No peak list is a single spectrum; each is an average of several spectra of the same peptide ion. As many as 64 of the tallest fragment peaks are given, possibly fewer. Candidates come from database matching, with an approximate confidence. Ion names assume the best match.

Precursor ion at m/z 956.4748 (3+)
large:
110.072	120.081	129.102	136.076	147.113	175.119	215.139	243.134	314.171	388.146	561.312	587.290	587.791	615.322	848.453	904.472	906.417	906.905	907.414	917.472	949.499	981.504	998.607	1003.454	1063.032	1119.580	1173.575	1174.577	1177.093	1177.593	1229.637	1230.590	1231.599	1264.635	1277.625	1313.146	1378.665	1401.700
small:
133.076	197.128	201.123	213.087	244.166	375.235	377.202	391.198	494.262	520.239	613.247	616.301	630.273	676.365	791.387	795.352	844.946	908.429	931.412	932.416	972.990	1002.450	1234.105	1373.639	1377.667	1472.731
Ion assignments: 110.072 = immonium H | 120.081 = immonium F | 129.102 = y1-H2O+ | 136.076 = immonium Y | 147.113 = y1+ | 201.123 = y2-NH3+ | 215.139 = a2+ | 243.134 = b2+ | 314.171 = b3+ | 388.146 = internal ASND | 494.262 = y4+ | 520.239 = internal DIYQ | 613.247 = b6-NH3+ | 630.273 = b6+ | 848.453 = y7+ | 906.417 = b8+ | 917.472 = y16++ | 949.499 = y8+ | 972.990 = y17-NH3++ | 981.504 = y17++ | 1063.032 = y18++ | 1119.580 = y19++ | 1177.093 = y20++ | 1177.593 = y20++ 13C | 1234.105 = y21++ | 1264.635 = y11+ | 1277.625 = y22++ | 1313.146 = y23++ | 1377.667 = y24++ | 1401.700 = y12+ | 1472.731 = y13+
Best hit: LEASNDIYQTFIAHSIDTPEKFEAK
Confidence: almost certain
Modifications: none | Chemical formula: C129H195N31O43 | Explained intensity: 55% | Backbone bonds with an ion: 16 of 24 | Source protein: Cytochrome c-type protein TorC (torC, P33226) | Protein's organism: Escherichia coli

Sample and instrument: The biological material was derived from Escherichia coli. Fragmented by HCD.